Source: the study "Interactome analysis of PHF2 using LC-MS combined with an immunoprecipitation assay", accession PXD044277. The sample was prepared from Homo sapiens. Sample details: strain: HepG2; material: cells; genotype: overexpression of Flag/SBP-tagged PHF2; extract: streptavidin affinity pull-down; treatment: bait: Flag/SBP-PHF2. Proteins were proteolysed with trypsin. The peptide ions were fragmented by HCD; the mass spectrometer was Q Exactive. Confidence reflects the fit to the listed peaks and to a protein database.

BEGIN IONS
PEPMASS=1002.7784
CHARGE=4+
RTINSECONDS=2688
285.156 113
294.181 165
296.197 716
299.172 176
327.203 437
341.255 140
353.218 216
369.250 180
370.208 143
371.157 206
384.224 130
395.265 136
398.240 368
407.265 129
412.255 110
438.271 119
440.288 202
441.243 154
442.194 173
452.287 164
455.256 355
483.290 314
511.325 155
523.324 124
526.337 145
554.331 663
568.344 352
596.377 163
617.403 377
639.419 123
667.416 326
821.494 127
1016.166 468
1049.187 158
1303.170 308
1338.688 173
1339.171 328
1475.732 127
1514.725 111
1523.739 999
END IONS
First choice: AIAIAAGVPVVPGTDAPITSLH(cam)EAHEFSNTYGFPIIFK
Probability correct: 10%
Other contenders: AIAIAAGVPVVPGTDAPITSLHEAH(cam)EFSNTYGFPIIFK 10%; AIAIAAGVPVVPGTDAPITSLHEAHE(cam)FSNTYGFPIIFK 5%; AIAIAAGVPVVPGTDAPITSLHE(cam)AHEFSNTYGFPIIFK 5%
Measured neutral mass: 4007.084 Da
Peak assignments for the leading candidate:
294.181,y2
407.265,y3
617.403,y5
821.494,y7
1303.170,y22^2+
1338.688,y23^2+
1523.739,y27^2+
1016.166,y27^3+
1049.187,y28^3+
369.250,b4
440.288,b5
511.325,b6
568.344,b7
667.416,b8
341.255,a4
639.419,a8
296.197,internal VPV
299.172,internal AAGV
327.203,internal AIAA
353.218,internal GVPV
371.157,internal PGTD
395.265,internal VPVV
442.194,internal PGTDA